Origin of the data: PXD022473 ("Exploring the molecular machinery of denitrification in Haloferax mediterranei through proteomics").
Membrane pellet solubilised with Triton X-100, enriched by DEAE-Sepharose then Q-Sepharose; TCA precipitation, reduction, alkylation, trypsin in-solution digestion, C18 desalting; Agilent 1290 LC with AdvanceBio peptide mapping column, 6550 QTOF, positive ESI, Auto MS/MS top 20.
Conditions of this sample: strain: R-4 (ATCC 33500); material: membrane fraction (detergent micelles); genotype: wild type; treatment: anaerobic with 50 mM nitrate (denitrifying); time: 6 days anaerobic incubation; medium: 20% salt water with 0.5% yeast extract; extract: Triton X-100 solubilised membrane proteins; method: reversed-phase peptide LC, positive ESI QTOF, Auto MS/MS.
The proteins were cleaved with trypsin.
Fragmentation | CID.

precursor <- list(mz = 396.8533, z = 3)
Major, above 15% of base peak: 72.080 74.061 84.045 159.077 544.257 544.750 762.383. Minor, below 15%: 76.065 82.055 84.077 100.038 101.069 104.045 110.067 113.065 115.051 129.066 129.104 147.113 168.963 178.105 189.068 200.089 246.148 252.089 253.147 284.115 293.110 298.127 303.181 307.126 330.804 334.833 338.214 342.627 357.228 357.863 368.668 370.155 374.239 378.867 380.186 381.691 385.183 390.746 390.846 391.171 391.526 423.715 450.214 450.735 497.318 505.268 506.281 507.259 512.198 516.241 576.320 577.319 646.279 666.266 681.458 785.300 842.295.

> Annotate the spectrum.
147.113: y1 +K, 74.061: y1^2, 374.239: y3 +QV, 253.147: y4^2 +M, 576.320: y5 +A, 762.383: y7 +GE, 381.691: y7^2, 544.257: y10^2 +GMH, 159.077: b2 +TG, 307.126: b6^2, 129.104: y1-H2O, 666.266: b7-H2O, 390.846: precursor-H2O^3, 72.080: immonium V, 84.045: immonium E-H2O

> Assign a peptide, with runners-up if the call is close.
TGMHGEAMQVK (prob. 99%)

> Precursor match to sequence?
Since the calculated m/z is 396.8548, the error works out to -3.9 ppm.